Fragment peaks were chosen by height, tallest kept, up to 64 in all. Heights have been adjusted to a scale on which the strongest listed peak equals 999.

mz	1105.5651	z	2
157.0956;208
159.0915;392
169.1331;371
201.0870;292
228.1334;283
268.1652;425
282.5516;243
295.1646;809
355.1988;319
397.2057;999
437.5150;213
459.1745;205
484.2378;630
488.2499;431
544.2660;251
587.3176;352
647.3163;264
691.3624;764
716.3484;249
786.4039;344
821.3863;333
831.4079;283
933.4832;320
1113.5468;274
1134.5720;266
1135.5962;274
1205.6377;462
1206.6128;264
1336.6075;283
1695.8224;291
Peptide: GAVPYVQAFDSLLASPVAEYL
How sure: fairly high
Other contenders: none in contention
Modifications: none | Molecular formula: C104H156N22O31 | Error: -6.8 ppm | Intensity explained: 45% | Taxon: Cricetulus griseus | Peptide ends: one end was not made by the enzyme | Residues whose order the peaks leave open: G1-V3, P4-Y5, Q7-A8, D10-S15, P16-E19, Y20-L21
Assignments: y2 295.1646; y6 691.3624; b3 228.1334; b5 488.2499; b6 587.3176; b8 786.4039; b9 933.4832; internal-AVP 268.1652; internal-ASPV 355.1988; internal-PVAE 397.2057

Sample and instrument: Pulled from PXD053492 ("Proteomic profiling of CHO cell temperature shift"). The sample analysed here came from Cricetulus griseus. The sample: strain: CHO-K1 (monoclonal antibody producing); material: cells; medium: SFM-II; treatment: temperature shift to 31 °C. Protease for the digest: trypsin. How were the spectra acquired? On Orbitrap Eclipse, using HCD.